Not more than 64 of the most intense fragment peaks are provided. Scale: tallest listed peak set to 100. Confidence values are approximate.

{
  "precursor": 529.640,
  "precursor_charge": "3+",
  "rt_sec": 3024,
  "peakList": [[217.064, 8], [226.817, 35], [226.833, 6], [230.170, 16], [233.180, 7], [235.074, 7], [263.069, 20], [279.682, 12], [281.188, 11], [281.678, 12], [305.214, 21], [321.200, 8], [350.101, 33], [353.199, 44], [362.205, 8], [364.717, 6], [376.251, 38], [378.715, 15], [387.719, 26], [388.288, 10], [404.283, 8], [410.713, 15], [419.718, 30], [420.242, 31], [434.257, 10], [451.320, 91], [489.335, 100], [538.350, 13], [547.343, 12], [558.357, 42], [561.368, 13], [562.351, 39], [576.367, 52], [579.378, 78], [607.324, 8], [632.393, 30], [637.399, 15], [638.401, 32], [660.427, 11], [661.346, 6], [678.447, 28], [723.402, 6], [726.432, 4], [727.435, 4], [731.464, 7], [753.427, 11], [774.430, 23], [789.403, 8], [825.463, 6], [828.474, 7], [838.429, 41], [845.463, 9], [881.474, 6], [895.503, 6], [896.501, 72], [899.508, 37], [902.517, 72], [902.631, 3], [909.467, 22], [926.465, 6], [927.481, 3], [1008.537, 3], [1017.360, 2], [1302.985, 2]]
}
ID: [TMTpro]-ALSM[Oxidation]DAVQK[TMTpro] (99%)
Monoisotopic mass: 1585.8995 Da | Cleavages seen: 8 of 8 | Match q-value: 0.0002 | Order not shown by the fragments: none
Labelled peaks: b2 at 489.335, y1 at 451.320, y2 at 579.378, b3 at 576.367, b3-18 at 558.357, b5 at 838.429, y2-17 at 562.351, b1 at 376.251, int(SM[Oxidation]D) at 350.101, y3 at 678.447, b5-64 at 774.430, b6 at 909.467, intact tag at 305.214, int(M[Oxidation]D) at 263.069, y2-18 at 561.368, y2-17^2+ at 281.678, b6-64 at 845.463, int(SM[Oxidation]-18) at 217.064, int(SM[Oxidation]) at 235.074, b4 at 723.402, a6 at 881.474, b7 at 1008.537

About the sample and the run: The enzyme used for digestion was trypsin. Data acquired on Orbitrap Fusion Lumos.